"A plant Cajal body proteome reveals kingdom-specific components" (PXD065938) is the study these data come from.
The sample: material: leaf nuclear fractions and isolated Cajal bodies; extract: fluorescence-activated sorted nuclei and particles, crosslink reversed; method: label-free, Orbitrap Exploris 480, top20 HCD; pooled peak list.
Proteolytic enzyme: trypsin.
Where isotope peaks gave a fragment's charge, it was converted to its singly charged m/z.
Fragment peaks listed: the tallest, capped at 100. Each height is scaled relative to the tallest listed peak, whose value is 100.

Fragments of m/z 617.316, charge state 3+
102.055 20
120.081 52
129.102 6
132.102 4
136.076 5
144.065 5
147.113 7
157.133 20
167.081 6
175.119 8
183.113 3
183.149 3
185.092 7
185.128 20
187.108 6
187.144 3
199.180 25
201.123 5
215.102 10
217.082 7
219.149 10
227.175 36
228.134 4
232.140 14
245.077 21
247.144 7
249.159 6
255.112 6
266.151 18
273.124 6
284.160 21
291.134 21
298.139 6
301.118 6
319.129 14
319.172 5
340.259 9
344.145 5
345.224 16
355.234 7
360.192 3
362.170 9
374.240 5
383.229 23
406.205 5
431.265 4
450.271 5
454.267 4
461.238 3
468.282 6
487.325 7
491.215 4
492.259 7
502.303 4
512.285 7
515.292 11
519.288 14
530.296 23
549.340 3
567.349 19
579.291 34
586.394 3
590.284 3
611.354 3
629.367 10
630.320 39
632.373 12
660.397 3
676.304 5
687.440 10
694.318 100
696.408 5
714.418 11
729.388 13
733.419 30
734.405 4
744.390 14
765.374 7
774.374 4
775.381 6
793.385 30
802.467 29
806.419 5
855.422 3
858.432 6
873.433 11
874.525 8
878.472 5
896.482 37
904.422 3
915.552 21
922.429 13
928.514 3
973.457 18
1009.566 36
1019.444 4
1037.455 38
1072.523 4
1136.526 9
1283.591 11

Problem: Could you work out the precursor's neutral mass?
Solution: Take the m/z, subtract 1.00728, multiply what remains by 3, and you get 1848.926 Da.

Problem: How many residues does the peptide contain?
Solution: Peptide length = 17 residues.

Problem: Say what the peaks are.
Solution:
| m/z | ion |
|---|---|
| 102.055 | immonium E |
| 120.081 | immonium F |
| 157.133 | a2 |
| 175.119 | y1 |
| 185.128 | b2 |
| 232.140 | y2 |
| 266.151 | int(PSV-H2O) |
| 284.160 | int(PSV) |
| 344.145 | int(VDE) |
| 345.224 | y3 |
| 362.170 | int(FVD) |
| 383.229 | int(PSVV) |
| 450.271 | b5-H2O |
| 461.238 | int(VFVD) |
| 468.282 | b5 |
| 491.215 | int(FVDE) |
| 492.259 | y4 |
| 515.292 | y5-CH4SO |
| 530.296 | int(PSVVF) |
| 549.340 | b6-H2O |
| 567.349 | b6 |
| 579.291 | y5 |
| 629.367 | int(PSVVFV) |
| 630.320 | y6-CH4SO |
| 676.304 | y6-H2O |
| 694.318 | y6 |
| 696.408 | b7-H2O |
| 714.418 | b7 |
| 729.388 | y7-CH4SO |
| 775.381 | y7-H2O |
| 793.385 | y7 |
| 858.432 | y8-CH4SO |
| 904.422 | y8-H2O |
| 922.429 | y8 |
| 928.514 | b9 |
| 973.457 | y9-CH4SO |
| 1019.444 | y9-H2O |
| 1037.455 | y9 |
| 1072.523 | y10-CH4SO |
| 1136.526 | y10 |
| 1283.591 | y11 |

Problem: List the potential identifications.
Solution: IAPSVVFVDEVDSM(ox)LGR (prob. 0.99)